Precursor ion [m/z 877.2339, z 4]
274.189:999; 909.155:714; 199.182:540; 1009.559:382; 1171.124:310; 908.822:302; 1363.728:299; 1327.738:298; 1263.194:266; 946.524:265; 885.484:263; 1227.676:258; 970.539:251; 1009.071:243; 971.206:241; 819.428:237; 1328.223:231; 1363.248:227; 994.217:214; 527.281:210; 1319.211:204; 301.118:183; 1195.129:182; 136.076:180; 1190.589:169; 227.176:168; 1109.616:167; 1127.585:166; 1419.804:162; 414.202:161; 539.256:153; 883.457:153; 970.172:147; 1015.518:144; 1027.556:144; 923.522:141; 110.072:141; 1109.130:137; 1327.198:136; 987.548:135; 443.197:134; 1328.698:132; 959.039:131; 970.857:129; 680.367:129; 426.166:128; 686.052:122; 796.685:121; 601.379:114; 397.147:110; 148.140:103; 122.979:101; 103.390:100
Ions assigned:
imm H	110.072
a2	199.182
b2	227.176
y2	274.189
int(DNA)	301.118
int(IDNA)	414.202
b5	527.281
y26³⁺	908.822
y26³⁺ M+1	909.155
y27³⁺	946.524
y19²⁺	1027.556
y21²⁺	1127.585
y22²⁺	1171.124
y23²⁺	1227.676
y24²⁺	1263.194
y25²⁺	1327.198
ID: IIDNAAALAQALSAEGFRLVSGGTDNHLVLVDVR
Conf.: 90%
Alternatives: none
Modified residues: none
Precursor error: +10.7 ppm
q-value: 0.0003
Neutral mass: 3504.906 Da
Stretches of unproven order: D3-A5, A14-E15, G16-D32, V33-R34

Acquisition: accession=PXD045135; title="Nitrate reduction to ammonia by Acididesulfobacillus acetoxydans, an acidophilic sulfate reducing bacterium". The sample comes from Acididesulfobacillus acetoxydans. Recorded for this sample: strain: DSM 29876; material: cells; medium: anoxic basal medium with glycerol and yeast extract; time: mid-exponential phase; treatment: nitrate as electron acceptor (20 mM nitrate). The peptides result from digestion with trypsin. The fragmentation method was HCD, and the measurements were made on Orbitrap Exploris 480.